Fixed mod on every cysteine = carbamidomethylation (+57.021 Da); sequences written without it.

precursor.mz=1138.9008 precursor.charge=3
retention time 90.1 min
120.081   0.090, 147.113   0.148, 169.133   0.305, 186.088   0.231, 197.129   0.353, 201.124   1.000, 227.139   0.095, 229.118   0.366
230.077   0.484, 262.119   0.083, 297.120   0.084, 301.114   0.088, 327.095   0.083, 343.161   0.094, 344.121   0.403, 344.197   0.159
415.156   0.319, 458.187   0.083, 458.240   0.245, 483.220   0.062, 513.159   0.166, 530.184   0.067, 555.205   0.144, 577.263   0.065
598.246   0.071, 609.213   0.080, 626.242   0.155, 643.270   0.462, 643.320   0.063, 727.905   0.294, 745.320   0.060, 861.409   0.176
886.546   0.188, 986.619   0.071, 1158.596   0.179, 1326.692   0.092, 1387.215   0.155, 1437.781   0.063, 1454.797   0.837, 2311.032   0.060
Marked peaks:
- a2, 201.124
- y13, 1454.797
- internal ND, 230.077
- b6, 643.270
- internal NDN, 344.121
- b2, 229.118
- internal PV, 197.129
- internal NDNA, 415.156
- internal PV-28, 169.133
- y13^2, 727.905
- internal PVFN, 458.240
- internal NA, 186.088
- y8, 886.546
- internal PVF, 344.197
- b6-17, 626.242
- y1, 147.113
- b5-17, 555.205
- b3, 343.161
- immonium F, 120.081
- internal DNA, 301.114
- b4, 458.187
- internal FN, 262.119
- internal PSTYQ, 577.263
- y13-17, 1437.781
Matches:
1. DINDNAPVFNPSTYQGQVPENEVNARIATLK - tentative
Observed mass: 3413.681 Da

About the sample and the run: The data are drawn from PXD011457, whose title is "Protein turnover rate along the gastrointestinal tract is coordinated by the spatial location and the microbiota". Taxonomy: Mus musculus. The study measures protein turnover and expression of intestinal epithelial cell proteins in mice by in vivo stable isotope labelling over time. Five intestinal segments are compared, and germ-free mice are compared with conventionally raised mice. Recorded for this sample: fraction: SAX fraction pH 3. Enzyme: trypsin. Fragmentation by HCD.